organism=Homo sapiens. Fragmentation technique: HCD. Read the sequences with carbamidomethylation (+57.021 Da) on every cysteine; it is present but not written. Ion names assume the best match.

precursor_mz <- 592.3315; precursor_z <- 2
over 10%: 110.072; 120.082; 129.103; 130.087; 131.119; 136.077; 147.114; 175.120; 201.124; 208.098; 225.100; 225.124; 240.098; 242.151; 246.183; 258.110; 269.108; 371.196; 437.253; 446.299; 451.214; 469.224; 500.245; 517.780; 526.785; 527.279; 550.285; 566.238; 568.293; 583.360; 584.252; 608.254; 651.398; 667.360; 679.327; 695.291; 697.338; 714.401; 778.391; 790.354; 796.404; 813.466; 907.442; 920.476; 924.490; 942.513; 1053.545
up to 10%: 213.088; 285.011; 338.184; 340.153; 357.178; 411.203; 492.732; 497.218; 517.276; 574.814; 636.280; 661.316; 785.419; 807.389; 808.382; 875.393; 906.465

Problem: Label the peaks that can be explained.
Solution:
m/z 110.072: immonium H
m/z 129.103: y1-H2O
m/z 130.087: y1-NH3
m/z 147.114: y1
m/z 201.124: internal-SL
m/z 225.100: internal-HS
m/z 225.124: b2-NH3
m/z 240.098: internal-QE-H2O
m/z 242.151: b2
m/z 246.183: y2
m/z 258.110: internal-QE
m/z 269.108: internal-MH
m/z 338.184: internal-HSL
m/z 357.178: internal-QEV
m/z 371.196: b3
m/z 437.253: internal-HSLV
m/z 446.299: y4
m/z 469.224: internal-MHSL
m/z 497.218: internal-EVMH
m/z 526.785: y9-H2O 2+
m/z 527.279: y9-NH3 2+
m/z 583.360: y5
m/z 714.401: y6
m/z 807.389: b7-H2O
m/z 813.466: y7
m/z 920.476: b8-H2O
m/z 942.513: y8
m/z 1053.545: y9-NH3

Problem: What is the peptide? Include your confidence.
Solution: IQEVMHSLVK
Confidence: 0.99

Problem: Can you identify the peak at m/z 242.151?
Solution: m/z 242.151 represents b2, namely the first 2 residues (IQ), charge 1+.